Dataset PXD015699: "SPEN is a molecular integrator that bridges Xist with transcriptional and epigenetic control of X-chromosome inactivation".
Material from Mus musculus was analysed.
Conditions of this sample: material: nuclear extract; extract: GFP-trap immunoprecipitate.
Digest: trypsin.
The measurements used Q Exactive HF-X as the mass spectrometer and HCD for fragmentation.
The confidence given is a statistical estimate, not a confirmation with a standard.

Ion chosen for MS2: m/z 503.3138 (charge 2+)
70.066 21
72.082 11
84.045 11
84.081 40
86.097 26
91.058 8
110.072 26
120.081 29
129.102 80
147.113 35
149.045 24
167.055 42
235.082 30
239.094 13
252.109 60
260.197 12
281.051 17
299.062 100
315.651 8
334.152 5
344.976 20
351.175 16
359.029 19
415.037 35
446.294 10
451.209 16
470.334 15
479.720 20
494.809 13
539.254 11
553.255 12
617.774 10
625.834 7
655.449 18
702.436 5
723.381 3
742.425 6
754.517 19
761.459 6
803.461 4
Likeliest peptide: NHVGKPLLK
Confidence: high
Also possible: none close
Mods: none; Monoisotopic mass: 1004.6131 Da; Intensity explained: 49%; Backbone bonds with an ion: 6 of 8; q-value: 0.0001; Observed mass: 1004.613 Da
Peak assignments:
- 70.066: imm P
- 72.082: imm V
- 84.081: imm K-NH3
- 86.097: imm L/I
- 110.072: imm H
- 129.102: y1-H2O
- 147.113: y1
- 235.082: b2-NH3
- 252.109: b2
- 260.197: y2
- 334.152: b3-NH3
- 351.175: b3
- 446.294: y8^2+
- 470.334: y4
- 655.449: y6
- 754.517: y7